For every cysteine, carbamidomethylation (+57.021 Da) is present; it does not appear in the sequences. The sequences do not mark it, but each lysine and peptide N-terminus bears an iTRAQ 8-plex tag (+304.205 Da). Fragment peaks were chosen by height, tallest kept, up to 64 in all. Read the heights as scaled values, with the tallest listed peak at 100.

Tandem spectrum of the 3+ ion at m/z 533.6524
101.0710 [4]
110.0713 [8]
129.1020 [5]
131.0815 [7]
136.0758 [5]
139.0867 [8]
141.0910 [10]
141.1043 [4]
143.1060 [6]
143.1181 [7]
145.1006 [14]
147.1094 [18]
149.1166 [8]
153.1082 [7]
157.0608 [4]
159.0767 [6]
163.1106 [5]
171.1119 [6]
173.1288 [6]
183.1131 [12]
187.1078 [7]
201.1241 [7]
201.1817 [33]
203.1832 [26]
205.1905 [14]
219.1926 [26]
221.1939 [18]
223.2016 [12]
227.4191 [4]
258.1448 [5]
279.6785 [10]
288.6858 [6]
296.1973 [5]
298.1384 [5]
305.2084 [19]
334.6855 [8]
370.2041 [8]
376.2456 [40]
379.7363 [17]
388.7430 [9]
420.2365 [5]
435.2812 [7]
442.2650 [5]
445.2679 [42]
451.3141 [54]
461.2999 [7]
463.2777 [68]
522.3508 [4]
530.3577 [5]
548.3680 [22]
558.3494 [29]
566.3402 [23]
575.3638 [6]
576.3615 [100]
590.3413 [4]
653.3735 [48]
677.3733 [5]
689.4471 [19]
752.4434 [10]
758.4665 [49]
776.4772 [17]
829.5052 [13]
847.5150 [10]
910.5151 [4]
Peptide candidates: {"ASLISAVSDK": 0.99}
Modified residues: only the fixed ones; Elemental formula: C56[13C]14H123N17[15N]2O22; Calculated monoisotopic mass: 1597.9500 Da; Error: -9.2 ppm; Matched intensity: 64%; Bonds covered: 9 of 9
Annotated peaks: 451.3141 y1 | 566.3402 y2 | 653.3735 y3 | 752.4434 y4 | 910.5151 y6 | 376.2456 b1 | 463.2777 b2 | 576.3615 b3 | 689.4471 b4 | 776.4772 b5 | 847.5150 b6 | 445.2679 b2-18 | 558.3494 b3-18 | 758.4665 b5-18 | 829.5052 b6-18 | 435.2812 a2 | 548.3680 a3 | 131.0815 SA-28 internal | 143.1181 AV-28 internal | 159.0767 SA internal | 171.1119 AV internal | 173.1288 SL-28 internal | 183.1131 SL-18 internal | 187.1078 VS internal | 201.1241 SL internal | 258.1448 SAV internal | 305.2084 tag ion

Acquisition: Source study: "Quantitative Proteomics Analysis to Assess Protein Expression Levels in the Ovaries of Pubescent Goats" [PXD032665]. The sample was taken from Capra hircus. Sample details: strain: Anhui white goat; material: ovary; itraq mix: prepubertal and pubertal ovaries. Enzyme: trypsin. Instrument used: Q Exactive HF.